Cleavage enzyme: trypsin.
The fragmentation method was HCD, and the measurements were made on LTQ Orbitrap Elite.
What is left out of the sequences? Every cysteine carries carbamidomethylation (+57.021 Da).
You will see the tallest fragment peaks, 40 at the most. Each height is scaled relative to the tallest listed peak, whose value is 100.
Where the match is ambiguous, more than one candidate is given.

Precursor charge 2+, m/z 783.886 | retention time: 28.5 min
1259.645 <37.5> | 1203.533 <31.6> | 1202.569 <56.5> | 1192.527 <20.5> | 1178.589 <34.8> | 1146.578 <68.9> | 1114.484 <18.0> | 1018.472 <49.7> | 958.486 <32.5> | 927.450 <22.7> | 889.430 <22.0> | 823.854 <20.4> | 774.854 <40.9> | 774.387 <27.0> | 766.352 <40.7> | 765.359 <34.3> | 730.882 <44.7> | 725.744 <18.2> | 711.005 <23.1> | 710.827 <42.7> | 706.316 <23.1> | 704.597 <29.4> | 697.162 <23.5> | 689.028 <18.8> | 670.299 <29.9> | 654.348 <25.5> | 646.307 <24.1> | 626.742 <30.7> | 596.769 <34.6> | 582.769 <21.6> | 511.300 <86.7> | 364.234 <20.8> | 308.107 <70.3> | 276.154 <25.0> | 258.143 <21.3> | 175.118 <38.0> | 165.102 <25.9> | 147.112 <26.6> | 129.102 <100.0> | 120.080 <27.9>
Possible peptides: {"FCIKEEFTHVEK": "99%"}
Modified residues: only the fixed ones
Chemical formula: C71H107N17O21S
Explained intensity: 41%
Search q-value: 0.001
Assignments:
120.080  immonium F
129.102  y1-H2O
147.112  y1
258.143  y2-H2O
276.154  y2
308.107  b2
596.769  b9(2+)
646.307  b10(2+)
710.827  b11(2+)
889.430  y7
1018.472  y8
1146.578  y9
1192.527  b9
1259.645  y10